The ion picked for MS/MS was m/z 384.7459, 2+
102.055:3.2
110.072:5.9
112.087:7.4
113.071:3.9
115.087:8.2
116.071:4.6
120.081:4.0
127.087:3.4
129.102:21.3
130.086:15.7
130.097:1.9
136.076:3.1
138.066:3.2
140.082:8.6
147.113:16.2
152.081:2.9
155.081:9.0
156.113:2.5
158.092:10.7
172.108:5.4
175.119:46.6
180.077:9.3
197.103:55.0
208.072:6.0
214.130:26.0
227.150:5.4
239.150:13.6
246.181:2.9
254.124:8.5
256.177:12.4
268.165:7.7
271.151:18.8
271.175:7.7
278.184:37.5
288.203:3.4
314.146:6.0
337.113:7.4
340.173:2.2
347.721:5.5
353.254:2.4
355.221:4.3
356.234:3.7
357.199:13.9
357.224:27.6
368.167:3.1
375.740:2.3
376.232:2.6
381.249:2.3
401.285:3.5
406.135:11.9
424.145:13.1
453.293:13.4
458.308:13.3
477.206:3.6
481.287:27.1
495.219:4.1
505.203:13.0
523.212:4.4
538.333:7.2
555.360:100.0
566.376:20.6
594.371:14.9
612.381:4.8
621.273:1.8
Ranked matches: {"GRPGIIR": 0.90}
Modifications: none
Elemental formula: C33H61N13O8
Theoretical neutral mass: 767.4766 Da
Explained intensity: 58%
Backbone bonds with an ion: 6 of 6
Precursor neutral mass: 767.477 Da
Order taken from the database: none
Peaks accounted for:
immonium R-NH3 112.087
int(PG-CO) 127.087
int(PG) 155.081
y1-NH3 158.092
y1 175.119
b2-NH3 197.103
b2 214.130
int(PGI) 268.165
y2-NH3 271.175
y5^2 278.184
y2 288.203
y6-NH3^2 347.721
y6^2 356.234
parent-H2O^2 375.740
parent-NH3^2 376.232
int(PGII) 381.249
y3 401.285
a5 453.293
y4 458.308
b5 481.287
y5-NH3 538.333
y5 555.360
a6 566.376
b6 594.371

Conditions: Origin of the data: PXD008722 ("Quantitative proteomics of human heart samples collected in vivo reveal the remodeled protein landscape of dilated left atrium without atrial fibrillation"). Species sampled: Homo sapiens. Experimental condition: material: right atrium biopsy; clinical group: mitral valve regurgitation; fraction: 5. The peptides come from proteins digested with trypsin. Acquisition details: instrument Q Exactive, fragmentation HCD.